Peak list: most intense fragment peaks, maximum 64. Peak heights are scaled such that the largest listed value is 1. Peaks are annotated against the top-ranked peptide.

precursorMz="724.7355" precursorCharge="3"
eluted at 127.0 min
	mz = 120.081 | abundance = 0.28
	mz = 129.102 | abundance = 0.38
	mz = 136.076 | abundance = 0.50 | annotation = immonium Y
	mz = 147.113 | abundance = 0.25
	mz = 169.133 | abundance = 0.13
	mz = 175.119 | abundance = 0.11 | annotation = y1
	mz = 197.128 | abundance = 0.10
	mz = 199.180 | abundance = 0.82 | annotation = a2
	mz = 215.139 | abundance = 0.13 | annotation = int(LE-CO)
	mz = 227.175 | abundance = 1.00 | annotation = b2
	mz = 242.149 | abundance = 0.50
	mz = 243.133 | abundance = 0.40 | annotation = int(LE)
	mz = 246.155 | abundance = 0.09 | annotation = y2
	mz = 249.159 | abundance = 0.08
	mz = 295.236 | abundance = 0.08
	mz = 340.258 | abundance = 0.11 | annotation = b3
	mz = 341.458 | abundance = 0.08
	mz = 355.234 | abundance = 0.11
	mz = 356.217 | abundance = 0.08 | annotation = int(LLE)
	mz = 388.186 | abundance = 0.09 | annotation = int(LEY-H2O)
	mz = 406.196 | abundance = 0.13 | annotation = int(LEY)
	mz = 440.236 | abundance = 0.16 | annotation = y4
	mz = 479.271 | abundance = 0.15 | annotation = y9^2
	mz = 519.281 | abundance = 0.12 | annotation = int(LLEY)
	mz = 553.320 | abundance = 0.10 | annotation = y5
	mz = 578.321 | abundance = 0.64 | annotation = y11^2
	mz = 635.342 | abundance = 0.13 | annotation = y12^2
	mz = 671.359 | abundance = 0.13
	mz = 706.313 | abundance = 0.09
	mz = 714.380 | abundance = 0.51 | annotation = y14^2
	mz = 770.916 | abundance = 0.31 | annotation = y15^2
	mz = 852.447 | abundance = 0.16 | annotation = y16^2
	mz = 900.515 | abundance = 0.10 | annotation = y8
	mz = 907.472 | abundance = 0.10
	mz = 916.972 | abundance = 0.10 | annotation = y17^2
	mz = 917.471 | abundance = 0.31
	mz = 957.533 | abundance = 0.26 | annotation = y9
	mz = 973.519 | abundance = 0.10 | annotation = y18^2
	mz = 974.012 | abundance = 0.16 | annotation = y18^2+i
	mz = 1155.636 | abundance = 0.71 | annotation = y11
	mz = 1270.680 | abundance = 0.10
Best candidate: ILLEYISANPTGPLHIGHAR (confident)
Chemical formula: C99H158N28O27; Calculated monoisotopic mass: 2171.1851 Da; Matched intensity: 72%; Backbone bonds with an ion: 13 of 19; From protein: Arginine--tRNA ligase (argS, B9L8B8); Residues whose order the peaks leave open: S7-A8, P10-T11, P13-H15, G17-H18

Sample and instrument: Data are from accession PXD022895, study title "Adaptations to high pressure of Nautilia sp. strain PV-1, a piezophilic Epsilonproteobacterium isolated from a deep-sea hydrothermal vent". Sample source (organism): Nautilia sp. PV-1. The sample: strain: PV-1; material: cells; genome: NZ_CP026530. The protease used was trypsin. Which instrument? Q Exactive HF.